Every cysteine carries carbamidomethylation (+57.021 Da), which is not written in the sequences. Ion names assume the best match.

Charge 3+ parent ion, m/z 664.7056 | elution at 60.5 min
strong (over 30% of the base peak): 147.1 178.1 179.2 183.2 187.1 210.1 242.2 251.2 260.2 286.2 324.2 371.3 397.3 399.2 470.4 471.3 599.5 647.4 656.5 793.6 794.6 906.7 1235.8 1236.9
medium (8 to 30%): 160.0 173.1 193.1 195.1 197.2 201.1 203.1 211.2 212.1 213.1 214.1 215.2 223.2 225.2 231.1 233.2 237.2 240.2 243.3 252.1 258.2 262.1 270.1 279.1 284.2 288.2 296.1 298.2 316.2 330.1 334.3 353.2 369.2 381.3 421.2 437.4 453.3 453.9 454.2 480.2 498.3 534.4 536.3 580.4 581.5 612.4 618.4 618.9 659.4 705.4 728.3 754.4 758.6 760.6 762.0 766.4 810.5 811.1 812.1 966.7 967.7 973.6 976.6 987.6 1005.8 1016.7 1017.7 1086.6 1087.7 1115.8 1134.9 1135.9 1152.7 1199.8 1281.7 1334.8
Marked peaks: y_1 147.1, y_2 260.2, y_4 470.4, y_5 599.5, y_6 656.5, y_7 793.6, y_7^2+ 397.3, y_8 906.7, y_8^2+ 453.9, y_9 1005.8, y_10 1134.9, y_11 1235.8, y_11^2+ 618.4, y_12 1334.8, b_2 242.2, b_3 371.3, b_10 1086.6, b_11 1199.8, b_14^2+ 762.0, b_15^2+ 810.5, y_4-17 453.3, y_5-18 581.5, b_9 or y_9-18 987.6, y_4 isotope 471.3, y_7 isotope 794.6, b_10 isotope 1087.7, y_10 isotope 1135.9
ID: IKEGETVTEVIHGEPIIK
Conf.: 99%
Modified residues: none | Calculated mass: 1991.0939 Da | Mass error: +0.5 ppm | Bond coverage: 14 of 17 | Specificity: one end was not made by the enzyme

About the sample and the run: Peptides were produced with trypsin as the protease. Dissociation method: HCD. Fragment tolerance: 0.5 m/z.